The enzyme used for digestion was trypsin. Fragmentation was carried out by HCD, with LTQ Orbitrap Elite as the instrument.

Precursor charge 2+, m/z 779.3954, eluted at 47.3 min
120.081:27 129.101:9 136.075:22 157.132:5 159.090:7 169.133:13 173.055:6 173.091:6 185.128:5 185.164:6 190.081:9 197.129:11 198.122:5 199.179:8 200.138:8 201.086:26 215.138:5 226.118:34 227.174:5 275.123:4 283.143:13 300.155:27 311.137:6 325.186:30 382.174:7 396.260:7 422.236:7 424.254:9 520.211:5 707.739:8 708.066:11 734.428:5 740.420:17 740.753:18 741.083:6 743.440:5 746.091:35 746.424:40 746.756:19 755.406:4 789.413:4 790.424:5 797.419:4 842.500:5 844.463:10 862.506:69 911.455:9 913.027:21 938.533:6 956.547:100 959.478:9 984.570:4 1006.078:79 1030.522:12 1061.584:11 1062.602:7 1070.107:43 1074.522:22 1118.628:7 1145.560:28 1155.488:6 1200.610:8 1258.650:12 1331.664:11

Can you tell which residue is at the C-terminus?
K, lysine.

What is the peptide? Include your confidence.
AEVIAYNDFIQFK (near certain, 99%)

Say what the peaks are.
| m/z | ion |
|---|---|
| 120.081 | imm. F |
| 129.101 | y1-H2O |
| 136.075 | imm. Y |
| 173.091 | a2 |
| 201.086 | b2 |
| 300.155 | b3 |
| 422.236 | y3 |
| 797.419 | y6 |
| 911.455 | y7 |
| 1074.522 | y8 |
| 1145.560 | y9 |
| 1258.650 | y10 |

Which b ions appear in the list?
b2 and b3.

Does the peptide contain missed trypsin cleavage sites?
The peptide contains none.